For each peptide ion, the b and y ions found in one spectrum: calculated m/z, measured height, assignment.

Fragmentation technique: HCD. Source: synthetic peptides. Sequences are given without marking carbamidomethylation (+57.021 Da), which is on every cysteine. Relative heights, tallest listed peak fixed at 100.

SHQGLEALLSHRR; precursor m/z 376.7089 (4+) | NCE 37
175.119	100	y1
225.098	100	b2
234.643	8	y3++
278.159	30	y4++
331.220	4	y2
334.701	56	y5++
353.157	29	b3
391.243	43	y6++
410.178	59	b4
426.762	61	y7++
468.279	5	y3
491.283	25	y8++
523.262	17	b5
555.311	11	y4
668.395	7	y5

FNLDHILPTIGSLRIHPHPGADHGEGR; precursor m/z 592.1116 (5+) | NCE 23
175.119	4	y1
232.140	6	y2
262.119	28	b2
278.135	15	y5++
299.139	11	y9+++
361.183	3	y3
370.690	13	b6++
375.203	5	b3
377.176	95	y11+++
418.204	19	y4
427.232	18	b7++
448.204	90	y9++
475.758	9	b8++
490.230	5	b4
516.734	4	y10++
526.282	14	b9++
550.285	4	y15+++
579.296	23	y16+++
582.824	22	b10++
598.303	70	y17+++
627.289	14	b5
669.680	18	y19+++
688.050	28	b18+++
690.332	10	y13++
702.031	100	y20+++
739.726	11	y21+++
740.373	24	b6
801.429	10	b22+++
853.457	23	b7
914.515	33	b16++

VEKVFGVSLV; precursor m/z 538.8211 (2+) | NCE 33
118.086	59	y1
229.118	37	b2
231.170	100	y2
318.202	22	y3
357.213	28	b3
423.740	14	b8++
456.282	45	b4
603.350	30	b5
621.361	10	y6
660.372	35	b6
759.440	45	b7
846.472	89	b8
848.524	37	y8
959.556	14	b9
977.567	14	y9

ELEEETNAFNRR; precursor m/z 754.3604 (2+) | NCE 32
175.119	84	y1
243.134	37	b2
372.177	37	b3
439.733	52	y7++
504.254	40	y8++
568.776	44	y9++
663.369	100	y5
689.839	42	y11++

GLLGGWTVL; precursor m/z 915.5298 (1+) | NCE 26
171.113	3	b2
231.170	6	y2
284.197	6	b3
332.218	8	y3
341.218	7	b4
398.240	21	b5
518.297	21	y4
575.319	3	y5
584.319	97	b6
632.340	10	y6
685.367	88	b7
745.424	24	y7
784.435	100	b8
858.508	1	y8

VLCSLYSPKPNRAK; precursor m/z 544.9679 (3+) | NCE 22
147.113	2	y1
213.160	22	b2
373.190	6	b3
405.751	1	y7++
449.267	3	y8++
460.222	1	b4
530.799	7	y9++
573.305	1	b10++
573.307	1	b5
585.347	1	y5
587.341	3	y10++
630.857	21	y11++
708.377	1	b12++
710.872	100	y12++
767.414	14	y13++